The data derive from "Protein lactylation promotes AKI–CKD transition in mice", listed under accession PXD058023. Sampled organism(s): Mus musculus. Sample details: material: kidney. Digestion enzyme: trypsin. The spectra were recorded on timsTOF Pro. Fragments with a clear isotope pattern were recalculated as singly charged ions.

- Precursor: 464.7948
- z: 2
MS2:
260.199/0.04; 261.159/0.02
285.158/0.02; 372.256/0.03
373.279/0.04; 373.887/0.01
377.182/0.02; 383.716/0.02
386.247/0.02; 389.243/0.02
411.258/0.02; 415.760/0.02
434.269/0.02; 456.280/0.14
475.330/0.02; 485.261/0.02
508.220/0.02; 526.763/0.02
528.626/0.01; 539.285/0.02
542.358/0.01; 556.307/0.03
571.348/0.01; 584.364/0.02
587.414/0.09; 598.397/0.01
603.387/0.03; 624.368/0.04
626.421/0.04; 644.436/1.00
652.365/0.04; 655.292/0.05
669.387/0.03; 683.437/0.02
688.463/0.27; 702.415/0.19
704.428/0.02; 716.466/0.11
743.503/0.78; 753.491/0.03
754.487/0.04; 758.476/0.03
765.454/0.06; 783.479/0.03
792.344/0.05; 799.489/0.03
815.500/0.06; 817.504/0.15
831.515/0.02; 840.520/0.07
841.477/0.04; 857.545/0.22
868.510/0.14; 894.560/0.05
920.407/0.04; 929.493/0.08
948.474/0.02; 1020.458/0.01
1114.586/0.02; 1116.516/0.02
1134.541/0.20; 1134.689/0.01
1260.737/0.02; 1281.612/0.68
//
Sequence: ANVGK[hydroxyisobutyryl]LLK
Estimated confidence: good
PTMs: hydroxyisobutyrylation on K5 | Elemental formula: C42H77N11O12 | Monoisotopic mass: 927.5753 Da | Precursor error: -0.3 ppm | Bonds covered: 6 of 7 | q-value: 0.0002 | Protein: Eukaryotic translation initiation factor 3 subunit K (Eif3k, Q9DBZ5) | Neutral mass: 927.575 Da
Peak identities:
y2 260.199
y3 373.279
y4 587.414
y5 644.436
y6 743.503
y6(2+) 372.256
y7 857.545
b3 285.158
b5 556.307
b6 669.387
y7-NH3 840.520
b5-NH3 539.285
b6-NH3 652.365
b7-NH3 765.454
parent-NH3(2+) 456.280